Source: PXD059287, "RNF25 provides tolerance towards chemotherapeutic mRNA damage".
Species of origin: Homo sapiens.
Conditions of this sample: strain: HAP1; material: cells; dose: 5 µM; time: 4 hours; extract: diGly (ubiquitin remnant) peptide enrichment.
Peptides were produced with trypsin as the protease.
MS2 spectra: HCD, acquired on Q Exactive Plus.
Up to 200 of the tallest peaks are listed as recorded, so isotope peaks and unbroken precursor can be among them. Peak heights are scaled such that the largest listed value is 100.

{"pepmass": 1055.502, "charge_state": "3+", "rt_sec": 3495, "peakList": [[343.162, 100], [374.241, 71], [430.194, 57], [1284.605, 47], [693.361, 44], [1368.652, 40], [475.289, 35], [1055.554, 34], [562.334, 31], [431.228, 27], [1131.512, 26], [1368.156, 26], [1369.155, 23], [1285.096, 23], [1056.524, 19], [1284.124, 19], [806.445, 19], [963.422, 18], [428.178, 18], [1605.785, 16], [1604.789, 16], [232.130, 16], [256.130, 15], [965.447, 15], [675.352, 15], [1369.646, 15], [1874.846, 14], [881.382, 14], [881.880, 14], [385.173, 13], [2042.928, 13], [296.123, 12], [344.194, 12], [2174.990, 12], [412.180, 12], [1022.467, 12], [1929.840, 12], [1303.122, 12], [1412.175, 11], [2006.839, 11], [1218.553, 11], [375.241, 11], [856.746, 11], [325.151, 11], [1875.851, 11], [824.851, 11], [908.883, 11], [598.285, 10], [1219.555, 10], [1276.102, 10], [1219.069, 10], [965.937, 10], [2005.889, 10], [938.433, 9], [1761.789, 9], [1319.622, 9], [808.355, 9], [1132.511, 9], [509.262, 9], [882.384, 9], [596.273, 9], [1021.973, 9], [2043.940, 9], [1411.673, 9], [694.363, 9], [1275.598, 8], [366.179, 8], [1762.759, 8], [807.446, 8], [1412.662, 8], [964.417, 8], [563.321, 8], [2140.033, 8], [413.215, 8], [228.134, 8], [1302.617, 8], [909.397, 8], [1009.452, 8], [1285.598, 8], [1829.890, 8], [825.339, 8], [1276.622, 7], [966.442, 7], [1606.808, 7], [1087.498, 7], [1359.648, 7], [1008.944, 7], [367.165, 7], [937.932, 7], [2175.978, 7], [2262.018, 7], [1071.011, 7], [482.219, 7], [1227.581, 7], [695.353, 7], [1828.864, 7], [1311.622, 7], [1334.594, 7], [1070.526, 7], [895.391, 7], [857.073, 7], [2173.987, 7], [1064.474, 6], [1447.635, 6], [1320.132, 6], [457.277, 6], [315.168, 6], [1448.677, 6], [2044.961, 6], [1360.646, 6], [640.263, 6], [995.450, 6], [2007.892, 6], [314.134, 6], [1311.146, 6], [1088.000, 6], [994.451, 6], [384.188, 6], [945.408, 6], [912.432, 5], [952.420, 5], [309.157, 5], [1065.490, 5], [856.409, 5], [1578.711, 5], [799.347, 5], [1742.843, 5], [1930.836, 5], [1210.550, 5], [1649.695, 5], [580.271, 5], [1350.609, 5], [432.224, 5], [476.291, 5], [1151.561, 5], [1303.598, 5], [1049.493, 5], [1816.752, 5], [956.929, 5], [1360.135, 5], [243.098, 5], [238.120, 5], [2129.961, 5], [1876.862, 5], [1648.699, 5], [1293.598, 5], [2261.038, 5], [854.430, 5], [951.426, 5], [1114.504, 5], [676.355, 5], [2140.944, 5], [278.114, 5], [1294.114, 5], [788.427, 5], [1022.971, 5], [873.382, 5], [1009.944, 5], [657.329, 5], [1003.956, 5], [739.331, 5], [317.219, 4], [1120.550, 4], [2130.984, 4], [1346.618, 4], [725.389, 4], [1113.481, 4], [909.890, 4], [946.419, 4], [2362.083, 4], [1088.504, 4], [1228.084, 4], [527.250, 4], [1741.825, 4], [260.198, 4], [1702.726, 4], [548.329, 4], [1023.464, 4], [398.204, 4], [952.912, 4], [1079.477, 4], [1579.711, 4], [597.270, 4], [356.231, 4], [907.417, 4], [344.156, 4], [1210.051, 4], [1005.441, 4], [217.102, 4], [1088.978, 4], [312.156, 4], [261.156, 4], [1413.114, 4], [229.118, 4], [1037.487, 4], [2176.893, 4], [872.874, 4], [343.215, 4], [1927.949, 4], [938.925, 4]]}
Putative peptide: DVQSPAPSENPDVSHPEEESNIIMSTK(gg)L, highly likely, 90%
Molecular formula: C132H210N36O52S
Bonds covered: 12 of 27
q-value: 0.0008
Protein match: Thiamine transporter 2 (SLC19A3, Q9BZV2)
Location: 469-496
Organism: Homo sapiens
Order taken from the database: D1-Q3, P7-N10, P11-D12, S14-H15, P16-I22, M24-S25, K27-L28
Identified fragments: 228.13 int(VQ), 238.12 int(SPA-H2O), 256.13 int(SPA), 296.12 int(PSE-H2O), 312.16 int(PDV), 314.13 int(PSE), 315.17 a3, 325.15 b3-H2O, 343.16 b3, 344.19 int(TK(gg)), 356.23 y2-H2O, 374.24 y2, 375.24 y2+i, 384.19 int(QSPA), 385.17 int(APSE), 412.18 b4-H2O, 413.22 int(STK(gg)-H2O), 428.18 int(PSEN), 430.19 b4, 431.23 int(STK(gg)), 457.28 y3-H2O, 475.29 y3, 476.29 y3+i, 527.25 b5, 580.27 b6-H2O, 596.27 int(PAPSEN), 598.29 b6, 640.26 int(PSENPD), 675.35 y5-H2O, 676.36 y5-H2O+i, 693.36 y5, 694.36 y5+i, 788.43 y6-H2O, 806.45 y6, 807.45 y6+i, 1049.49 precursor-H2O(3+), 1070.53 y18(2+), 1275.60 y22-NH3(2+), 1276.10 y22-NH3(2+)+i, 1319.62 y23(2+), 1320.13 y23(2+)+i, 1359.65 y24-NH3(2+), 1368.16 y24(2+), 1368.65 y24(2+)+i, 1369.16 y24(2+)+2i, 1369.65 y24(2+)+3i, 1411.67 y25(2+), 1412.18 y25(2+)+i, 1604.79 y13, 1605.79 y13+i, 1828.86 y15, 1927.95 y16, 2140.03 y18